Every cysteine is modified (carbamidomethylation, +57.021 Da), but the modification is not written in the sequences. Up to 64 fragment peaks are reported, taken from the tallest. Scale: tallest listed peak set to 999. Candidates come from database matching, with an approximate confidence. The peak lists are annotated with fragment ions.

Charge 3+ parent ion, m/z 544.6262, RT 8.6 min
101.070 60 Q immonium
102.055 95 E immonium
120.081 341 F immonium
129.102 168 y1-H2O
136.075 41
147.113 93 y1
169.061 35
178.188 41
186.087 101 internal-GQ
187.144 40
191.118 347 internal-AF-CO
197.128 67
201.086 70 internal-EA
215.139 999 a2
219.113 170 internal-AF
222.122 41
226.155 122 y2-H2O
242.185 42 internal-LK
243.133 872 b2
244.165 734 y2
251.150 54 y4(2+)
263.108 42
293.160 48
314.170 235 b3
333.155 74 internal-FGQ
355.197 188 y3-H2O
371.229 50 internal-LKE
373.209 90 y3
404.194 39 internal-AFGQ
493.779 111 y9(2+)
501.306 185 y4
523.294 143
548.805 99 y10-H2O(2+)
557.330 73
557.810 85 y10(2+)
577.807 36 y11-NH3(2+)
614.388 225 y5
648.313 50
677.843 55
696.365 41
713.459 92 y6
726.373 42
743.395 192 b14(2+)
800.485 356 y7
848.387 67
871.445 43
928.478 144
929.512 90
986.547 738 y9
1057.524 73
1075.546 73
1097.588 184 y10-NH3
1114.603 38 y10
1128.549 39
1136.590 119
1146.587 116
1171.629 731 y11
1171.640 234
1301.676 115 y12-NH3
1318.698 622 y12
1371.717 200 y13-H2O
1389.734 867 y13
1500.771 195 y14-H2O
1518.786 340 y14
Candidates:
1. LEAFGQGESVLKEPK 99%
Elemental formula: C73H118N18O24; Calculated monoisotopic mass: 1630.8566 Da; Precursor mass error: +0.1 ppm; Share of listed intensity explained: 85%; Cleavages seen: 13 of 14

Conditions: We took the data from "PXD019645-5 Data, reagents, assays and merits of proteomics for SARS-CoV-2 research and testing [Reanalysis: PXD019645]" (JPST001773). The digest was prepared with trypsin. The mass spectrometer used for acquisition was Orbitrap Fusion Lumos.